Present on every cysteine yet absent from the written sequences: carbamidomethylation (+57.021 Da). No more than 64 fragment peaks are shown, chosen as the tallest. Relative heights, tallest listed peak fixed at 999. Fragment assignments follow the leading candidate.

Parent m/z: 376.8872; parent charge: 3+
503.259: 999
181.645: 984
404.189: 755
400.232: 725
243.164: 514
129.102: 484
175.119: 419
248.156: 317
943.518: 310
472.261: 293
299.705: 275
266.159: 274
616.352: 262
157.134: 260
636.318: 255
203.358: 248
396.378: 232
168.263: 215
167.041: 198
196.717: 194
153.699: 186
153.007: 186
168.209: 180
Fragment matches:
y1	175.119
y3	404.189
y4	503.259
y5	616.352
b3	400.232
b4-H2O 2+	248.156
Hits:
* RDKIIVNDR [0.99]
Mods: none
Chemical formula: C47H85N17O15
Theoretical neutral mass: 1127.6411 Da
Matched intensity: 40%
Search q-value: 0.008
Protein match: RNA-splicing ligase RtcB homolog (RTCB, Q9Y3I0)
Observed mass: 1127.640 Da
Residues the ladder does not order: R1-K3, N7-D8

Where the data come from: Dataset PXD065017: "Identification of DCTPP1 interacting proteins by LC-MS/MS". The sample material stems from Homo sapiens. Sample details: strain: HTR-8/SVneo; material: cell lysate; treatment: anti-HA immunoprecipitation; extract: anti-HA immunoprecipitate, in-gel tryptic digest. The enzyme used for digestion was trypsin. The mass spectrometer was Orbitrap Eclipse. Fragments with a clear isotope pattern were recalculated as singly charged ions.